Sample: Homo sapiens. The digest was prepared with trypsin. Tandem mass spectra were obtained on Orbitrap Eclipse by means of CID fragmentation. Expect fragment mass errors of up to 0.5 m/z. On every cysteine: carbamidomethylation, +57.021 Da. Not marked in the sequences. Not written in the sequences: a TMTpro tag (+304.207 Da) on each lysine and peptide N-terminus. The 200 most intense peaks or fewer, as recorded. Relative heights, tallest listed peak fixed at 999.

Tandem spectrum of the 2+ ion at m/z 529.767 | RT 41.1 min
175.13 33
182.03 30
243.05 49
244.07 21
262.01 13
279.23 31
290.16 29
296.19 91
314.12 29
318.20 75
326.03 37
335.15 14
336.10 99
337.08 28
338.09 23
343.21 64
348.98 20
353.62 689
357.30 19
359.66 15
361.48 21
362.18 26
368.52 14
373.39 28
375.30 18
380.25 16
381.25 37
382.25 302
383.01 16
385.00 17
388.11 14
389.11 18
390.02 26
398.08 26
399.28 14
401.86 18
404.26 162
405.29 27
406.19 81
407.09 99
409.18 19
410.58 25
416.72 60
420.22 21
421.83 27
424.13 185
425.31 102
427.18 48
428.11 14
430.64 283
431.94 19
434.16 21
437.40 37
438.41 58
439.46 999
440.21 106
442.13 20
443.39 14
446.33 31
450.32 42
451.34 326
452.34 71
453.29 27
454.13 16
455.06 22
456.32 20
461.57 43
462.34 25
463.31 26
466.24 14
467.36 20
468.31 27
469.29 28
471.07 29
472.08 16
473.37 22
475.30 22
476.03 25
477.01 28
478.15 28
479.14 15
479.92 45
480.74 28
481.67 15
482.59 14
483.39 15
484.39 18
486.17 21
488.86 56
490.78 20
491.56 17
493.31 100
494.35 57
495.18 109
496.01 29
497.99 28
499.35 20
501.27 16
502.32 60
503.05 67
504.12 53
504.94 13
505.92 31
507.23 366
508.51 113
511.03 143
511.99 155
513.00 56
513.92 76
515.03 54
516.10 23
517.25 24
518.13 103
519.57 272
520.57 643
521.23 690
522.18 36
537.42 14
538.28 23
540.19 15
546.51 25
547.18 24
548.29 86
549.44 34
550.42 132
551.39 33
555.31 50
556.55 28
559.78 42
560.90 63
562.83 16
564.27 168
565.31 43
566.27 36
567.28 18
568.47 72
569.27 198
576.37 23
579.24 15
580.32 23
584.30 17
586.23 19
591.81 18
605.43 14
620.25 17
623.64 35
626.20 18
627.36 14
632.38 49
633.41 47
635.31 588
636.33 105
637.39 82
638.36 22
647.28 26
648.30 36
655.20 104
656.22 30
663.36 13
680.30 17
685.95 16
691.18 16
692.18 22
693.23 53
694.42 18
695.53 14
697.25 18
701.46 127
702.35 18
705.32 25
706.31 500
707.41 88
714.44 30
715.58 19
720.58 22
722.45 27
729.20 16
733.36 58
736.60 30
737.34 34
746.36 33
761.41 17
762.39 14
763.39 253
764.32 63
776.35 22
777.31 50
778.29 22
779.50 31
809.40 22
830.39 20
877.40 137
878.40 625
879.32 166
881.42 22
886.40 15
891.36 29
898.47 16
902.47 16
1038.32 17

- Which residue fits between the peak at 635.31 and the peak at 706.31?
  Peak-to-peak difference 71.00; matches alanine (A), residue mass 71.04.

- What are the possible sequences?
  GMAAAGNY
Reliability: 0.99
Could also be: n/a

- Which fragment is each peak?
  182.03 -> y1 | 296.19 -> y2 | 424.13 -> y4 | 495.18 -> y5 | 362.18 -> b1 | 493.31 -> b2 | 564.27 -> b3 | 635.31 -> b4 | 706.31 -> b5 | 763.39 -> b6 | 877.40 -> b7 | 336.10 -> y3-NH3 | 407.09 -> y4-NH3 | 475.30 -> b2-H2O | 520.57 -> precursor-H2O^2+ | 496.01 -> y5 13C | 565.31 -> b3 13C | 636.33 -> b4 13C | 707.41 -> b5 13C | 764.32 -> b6 13C

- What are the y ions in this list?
  y1, y2, y4 and y5.